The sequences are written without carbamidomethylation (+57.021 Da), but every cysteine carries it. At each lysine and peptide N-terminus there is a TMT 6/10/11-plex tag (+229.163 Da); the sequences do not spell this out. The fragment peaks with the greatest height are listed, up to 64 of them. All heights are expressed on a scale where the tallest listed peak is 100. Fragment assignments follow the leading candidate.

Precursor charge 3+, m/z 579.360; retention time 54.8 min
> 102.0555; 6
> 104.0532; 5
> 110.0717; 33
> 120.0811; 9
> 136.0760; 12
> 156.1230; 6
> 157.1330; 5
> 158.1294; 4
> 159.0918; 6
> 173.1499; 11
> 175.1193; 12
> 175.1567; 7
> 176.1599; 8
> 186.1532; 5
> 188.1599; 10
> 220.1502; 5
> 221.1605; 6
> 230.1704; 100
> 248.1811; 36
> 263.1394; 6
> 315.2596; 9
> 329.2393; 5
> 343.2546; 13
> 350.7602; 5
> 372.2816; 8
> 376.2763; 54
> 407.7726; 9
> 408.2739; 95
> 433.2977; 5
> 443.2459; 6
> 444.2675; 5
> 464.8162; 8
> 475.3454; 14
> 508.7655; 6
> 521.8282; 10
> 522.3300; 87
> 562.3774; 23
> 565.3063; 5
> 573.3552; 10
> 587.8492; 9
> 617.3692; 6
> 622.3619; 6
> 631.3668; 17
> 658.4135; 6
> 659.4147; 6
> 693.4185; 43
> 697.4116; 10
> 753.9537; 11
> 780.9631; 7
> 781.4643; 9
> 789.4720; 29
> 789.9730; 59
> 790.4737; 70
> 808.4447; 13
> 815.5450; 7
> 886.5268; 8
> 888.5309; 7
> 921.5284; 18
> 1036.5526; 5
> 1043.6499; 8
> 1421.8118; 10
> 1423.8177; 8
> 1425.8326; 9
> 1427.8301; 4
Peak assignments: y1 (376.2763); y2 (475.3454); y3 (562.3774); y4 (693.4185); y5 (808.4447); y6 (921.5284); y7 (1036.5526); y8²⁺ (697.4116); b1 (343.2546); b2²⁺ (350.7602); b3 (815.5450); b3²⁺ (408.2739); b4²⁺ (464.8162); b5 (1043.6499); b5²⁺ (522.3300); b6²⁺ (587.8492); b7²⁺ (631.3668); b7-H2O²⁺ (622.3619); a1 (315.2596); prec-H2O³⁺ (573.3552); Imm-M (104.0532); cleaved tag (230.1704)
Sequence: LKDLDMSVK, 99%
Share of listed intensity explained: 53% | Cleavages seen: 8 of 8 | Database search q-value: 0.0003 | Protein: AHNAK nucleoprotein (AHNAK, A0A669F3B5) | Position in protein: 557-565 | Order not fixed by the main ion series: none

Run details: This one is from Oreochromis niloticus niloticus. Protein digestion was performed with trypsin. Instrument and fragmentation method: Q Exactive, HCD.